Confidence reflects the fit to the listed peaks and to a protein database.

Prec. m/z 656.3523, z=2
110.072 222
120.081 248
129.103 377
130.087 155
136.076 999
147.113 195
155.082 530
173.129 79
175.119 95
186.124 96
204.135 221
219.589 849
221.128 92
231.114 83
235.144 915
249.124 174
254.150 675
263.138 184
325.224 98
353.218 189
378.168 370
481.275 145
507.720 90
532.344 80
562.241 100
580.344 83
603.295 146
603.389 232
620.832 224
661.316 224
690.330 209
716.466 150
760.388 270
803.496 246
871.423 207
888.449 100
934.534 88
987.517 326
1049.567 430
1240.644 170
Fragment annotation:
y1	147.113
y4	532.344
y5	603.389
y6	716.466
y7	803.496
y8	934.534
y9	1049.567
b2	263.138
b3	378.168
y1-18	129.103
y1-17	130.087
a2	235.144
Imm-Y	136.076
Proposed peptide: YVDMSIATK(+57.02)VK
ID confidence: 0.70

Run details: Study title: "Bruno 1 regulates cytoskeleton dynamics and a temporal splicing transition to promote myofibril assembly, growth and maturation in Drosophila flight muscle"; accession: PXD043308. Sample origin: Drosophila melanogaster. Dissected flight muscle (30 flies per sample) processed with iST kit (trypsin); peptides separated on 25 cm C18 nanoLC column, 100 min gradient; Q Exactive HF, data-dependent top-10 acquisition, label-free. Sample conditions: material: flight muscle. The protease used was trypsin. Acquired on Q Exactive HF with HCD.